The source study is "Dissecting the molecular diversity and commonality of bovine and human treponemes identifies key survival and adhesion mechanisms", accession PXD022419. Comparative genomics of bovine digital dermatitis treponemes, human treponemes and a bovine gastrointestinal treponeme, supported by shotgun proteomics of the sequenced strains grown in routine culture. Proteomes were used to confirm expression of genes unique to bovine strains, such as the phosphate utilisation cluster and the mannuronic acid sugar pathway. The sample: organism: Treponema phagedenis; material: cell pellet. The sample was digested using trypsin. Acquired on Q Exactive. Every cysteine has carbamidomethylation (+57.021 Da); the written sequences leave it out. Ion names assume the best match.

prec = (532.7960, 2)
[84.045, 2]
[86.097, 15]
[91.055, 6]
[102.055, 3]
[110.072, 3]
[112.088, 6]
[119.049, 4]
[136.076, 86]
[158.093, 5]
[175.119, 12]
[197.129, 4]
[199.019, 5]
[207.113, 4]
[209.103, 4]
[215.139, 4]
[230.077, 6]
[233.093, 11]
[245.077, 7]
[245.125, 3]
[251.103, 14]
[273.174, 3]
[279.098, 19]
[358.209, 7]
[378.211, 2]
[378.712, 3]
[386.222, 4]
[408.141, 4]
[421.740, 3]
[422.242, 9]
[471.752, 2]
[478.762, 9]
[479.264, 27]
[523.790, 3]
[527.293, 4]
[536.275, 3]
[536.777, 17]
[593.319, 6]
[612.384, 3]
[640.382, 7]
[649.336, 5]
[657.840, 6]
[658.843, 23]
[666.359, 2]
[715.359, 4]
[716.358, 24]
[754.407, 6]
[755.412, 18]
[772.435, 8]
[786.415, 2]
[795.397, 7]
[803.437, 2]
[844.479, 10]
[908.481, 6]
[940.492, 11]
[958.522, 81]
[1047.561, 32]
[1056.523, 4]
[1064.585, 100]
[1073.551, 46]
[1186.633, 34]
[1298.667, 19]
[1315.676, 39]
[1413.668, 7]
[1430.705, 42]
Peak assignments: 175.119 is y1, 666.359 is y5, 795.397 is y6, 908.481 is y7, 527.293 is b4, 640.382 is b5, 803.437 is b6, 158.093 is y1-17, 245.125 is y2-17, 649.336 is y5-17, 786.415 is b6-17, 612.384 is a5, 523.790 is prec-18^2, 1064.585 is prec, 84.045 is imm(E-18), 86.097 is imm(L/I), 102.055 is imm(E), 112.088 is imm(R-17), 136.076 is imm(Y)
Match: RIEQLYSR (secure, 99%)
Modified residues: none | Chemical formula: C46H77N15O14 | Precursor mass error: +0.0 ppm | Explained intensity: 31% | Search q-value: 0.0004 | Stretches of unproven order: none